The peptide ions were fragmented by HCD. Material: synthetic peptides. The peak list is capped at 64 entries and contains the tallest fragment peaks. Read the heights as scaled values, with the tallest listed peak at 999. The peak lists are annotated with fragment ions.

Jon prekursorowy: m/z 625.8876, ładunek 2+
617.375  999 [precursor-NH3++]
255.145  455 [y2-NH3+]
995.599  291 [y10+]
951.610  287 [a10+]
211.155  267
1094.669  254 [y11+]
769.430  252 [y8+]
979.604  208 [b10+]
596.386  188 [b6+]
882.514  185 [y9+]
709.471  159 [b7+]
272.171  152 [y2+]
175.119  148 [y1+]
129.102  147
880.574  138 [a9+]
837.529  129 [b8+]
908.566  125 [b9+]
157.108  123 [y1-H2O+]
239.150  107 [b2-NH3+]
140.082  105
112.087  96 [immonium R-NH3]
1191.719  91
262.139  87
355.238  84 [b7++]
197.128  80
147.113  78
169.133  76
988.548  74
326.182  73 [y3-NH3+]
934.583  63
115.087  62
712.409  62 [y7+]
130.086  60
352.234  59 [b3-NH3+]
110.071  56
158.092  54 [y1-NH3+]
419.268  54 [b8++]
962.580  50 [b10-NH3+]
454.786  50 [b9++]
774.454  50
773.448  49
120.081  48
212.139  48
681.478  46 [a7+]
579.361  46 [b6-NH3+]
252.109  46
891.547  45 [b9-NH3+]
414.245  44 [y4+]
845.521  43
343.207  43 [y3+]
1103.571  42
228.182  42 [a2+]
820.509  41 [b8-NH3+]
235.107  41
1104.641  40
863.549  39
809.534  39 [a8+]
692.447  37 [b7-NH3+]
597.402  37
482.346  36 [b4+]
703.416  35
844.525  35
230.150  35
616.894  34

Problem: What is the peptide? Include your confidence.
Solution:
1. RVLLGGLQAAPR | high

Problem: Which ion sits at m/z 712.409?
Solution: The ion y7+ accounts for m/z 712.409: the last 7 residues (GLQAAPR), charge 1+.